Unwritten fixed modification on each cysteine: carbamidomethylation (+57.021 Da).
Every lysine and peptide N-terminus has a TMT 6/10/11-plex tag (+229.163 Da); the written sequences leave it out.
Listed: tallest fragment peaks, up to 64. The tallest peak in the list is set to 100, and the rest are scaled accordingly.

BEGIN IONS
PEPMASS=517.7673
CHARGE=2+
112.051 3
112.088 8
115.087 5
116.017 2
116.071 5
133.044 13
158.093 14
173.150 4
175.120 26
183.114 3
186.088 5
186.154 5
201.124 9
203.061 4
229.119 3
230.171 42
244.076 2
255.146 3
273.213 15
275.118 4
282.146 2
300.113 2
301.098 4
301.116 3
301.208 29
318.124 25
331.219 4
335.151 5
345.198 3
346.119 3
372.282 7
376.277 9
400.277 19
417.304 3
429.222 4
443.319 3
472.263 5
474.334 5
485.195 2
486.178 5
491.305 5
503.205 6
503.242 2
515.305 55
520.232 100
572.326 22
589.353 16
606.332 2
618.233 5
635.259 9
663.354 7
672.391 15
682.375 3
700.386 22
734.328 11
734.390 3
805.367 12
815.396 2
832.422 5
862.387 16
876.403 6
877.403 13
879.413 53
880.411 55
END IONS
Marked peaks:
520.232	y4
515.305	b3
230.171	whole tag
301.208	b1
175.120	y1
572.326	b4
700.386	b5
400.277	b2
273.213	a1
672.391	a5
158.093	y1-NH3
133.044	C(cam) immonium
734.328	y6
635.259	y5
112.088	R-NH3 immonium
372.282	a2
503.205	y4-NH3
335.151	y2
186.088	int. GQ
618.233	y5-NH3
301.116	int. N(+0.98)GQ
682.375	b5-H2O
346.119	int. GQC
Candidate: AVN(+0.98)GQCR
Match confidence: high
Also possible: -
Mods: deamidation on N3 | Calculated monoisotopic mass: 1033.5178 Da | Bond coverage: 6 of 6 | Residues the ladder does not order: none

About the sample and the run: organism=Mus musculus. Sample details: strain: C57BL/6J; material: pancreatic islets.